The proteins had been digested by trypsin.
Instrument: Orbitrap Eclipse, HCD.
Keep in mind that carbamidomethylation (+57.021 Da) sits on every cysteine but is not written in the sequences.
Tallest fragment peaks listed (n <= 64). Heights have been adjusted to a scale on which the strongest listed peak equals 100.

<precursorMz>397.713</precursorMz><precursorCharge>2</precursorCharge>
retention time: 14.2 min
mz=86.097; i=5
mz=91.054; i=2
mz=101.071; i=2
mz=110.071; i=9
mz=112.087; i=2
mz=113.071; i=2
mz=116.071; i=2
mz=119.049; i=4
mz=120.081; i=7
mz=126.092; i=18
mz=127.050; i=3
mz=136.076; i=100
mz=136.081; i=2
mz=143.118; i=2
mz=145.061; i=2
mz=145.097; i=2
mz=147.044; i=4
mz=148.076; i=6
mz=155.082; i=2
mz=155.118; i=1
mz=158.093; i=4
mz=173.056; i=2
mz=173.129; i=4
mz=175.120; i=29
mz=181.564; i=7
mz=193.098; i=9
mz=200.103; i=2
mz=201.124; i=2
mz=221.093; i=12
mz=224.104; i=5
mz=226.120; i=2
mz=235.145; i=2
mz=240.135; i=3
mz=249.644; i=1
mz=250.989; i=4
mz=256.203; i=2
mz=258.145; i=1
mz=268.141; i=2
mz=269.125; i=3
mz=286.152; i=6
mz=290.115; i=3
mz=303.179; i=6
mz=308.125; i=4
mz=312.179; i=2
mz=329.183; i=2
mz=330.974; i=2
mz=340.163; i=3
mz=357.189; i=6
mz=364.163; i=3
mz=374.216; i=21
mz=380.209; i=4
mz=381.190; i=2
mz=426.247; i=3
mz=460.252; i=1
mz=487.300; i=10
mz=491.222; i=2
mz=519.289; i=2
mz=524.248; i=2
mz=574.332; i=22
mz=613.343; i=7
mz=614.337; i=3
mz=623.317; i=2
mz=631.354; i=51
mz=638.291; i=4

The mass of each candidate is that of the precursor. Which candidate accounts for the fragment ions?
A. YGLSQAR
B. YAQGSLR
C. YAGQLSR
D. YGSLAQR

It is D, YGSLAQR.

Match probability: 99%
Explained peaks:
175.120: y1+
303.179: y2+
374.216: y3+
487.300: y4+
574.332: y5+
631.354: y6+
221.093: b2+
308.125: b3+
158.093: y1-NH3+
286.152: y2-NH3+
357.189: y3-NH3+
613.343: y6-H2O+
290.115: b3-H2O+
193.098: a2+
127.050: internal-GS-H2O
145.061: internal-GS
173.129: internal-SL-CO
200.103: internal-AQ
201.124: internal-SL
240.135: internal-GSL-H2O
258.145: internal-GSL
329.183: internal-GSLA
86.097: immonium L/I
101.071: immonium Q
112.087: immonium R-NH3
136.076: immonium Y